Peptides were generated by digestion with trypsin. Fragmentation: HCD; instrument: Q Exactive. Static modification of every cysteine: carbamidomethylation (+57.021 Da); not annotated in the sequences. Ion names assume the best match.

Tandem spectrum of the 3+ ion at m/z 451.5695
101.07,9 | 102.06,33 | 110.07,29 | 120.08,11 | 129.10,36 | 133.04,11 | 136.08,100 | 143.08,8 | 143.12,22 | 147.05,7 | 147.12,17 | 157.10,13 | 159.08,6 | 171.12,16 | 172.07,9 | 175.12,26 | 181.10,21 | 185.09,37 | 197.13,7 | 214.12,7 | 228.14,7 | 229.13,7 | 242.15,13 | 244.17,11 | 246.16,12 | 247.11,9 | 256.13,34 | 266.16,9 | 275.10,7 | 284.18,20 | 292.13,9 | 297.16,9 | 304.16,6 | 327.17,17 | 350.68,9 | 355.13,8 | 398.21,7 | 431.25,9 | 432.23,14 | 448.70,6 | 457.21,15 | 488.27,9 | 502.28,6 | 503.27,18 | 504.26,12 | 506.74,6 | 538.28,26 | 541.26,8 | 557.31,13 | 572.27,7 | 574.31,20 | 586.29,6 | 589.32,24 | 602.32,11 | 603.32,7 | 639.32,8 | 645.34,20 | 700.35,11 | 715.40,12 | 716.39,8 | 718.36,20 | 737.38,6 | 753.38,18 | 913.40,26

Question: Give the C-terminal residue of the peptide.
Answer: It is arginine (R).

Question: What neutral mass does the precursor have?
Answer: Mass (neutral) 1351.687 Da, computed as (m/z − 1.00728) × 3.

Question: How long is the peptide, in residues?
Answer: Peptide length = 12 residues.

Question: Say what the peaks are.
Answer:
a2 129.10
Imm-E 102.06
Imm-H 110.07
y1 175.12
y7 913.40
y4 538.28
y6 753.38
y7²⁺ 457.21
b2 157.10
Imm-C(cam) 133.04
y5 639.32
y7-NH3²⁺ 448.70
y2 304.16
y8²⁺ 506.74

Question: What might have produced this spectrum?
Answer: VGLAVCNTPHER
Match probability: 99%

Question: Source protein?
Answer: NADH dehydrogenase [ubiquinone] 1 alpha subcomplex subunit 5 (NDUFA5, Q16718), residues 12 to 23.

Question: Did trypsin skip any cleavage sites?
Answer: It has none.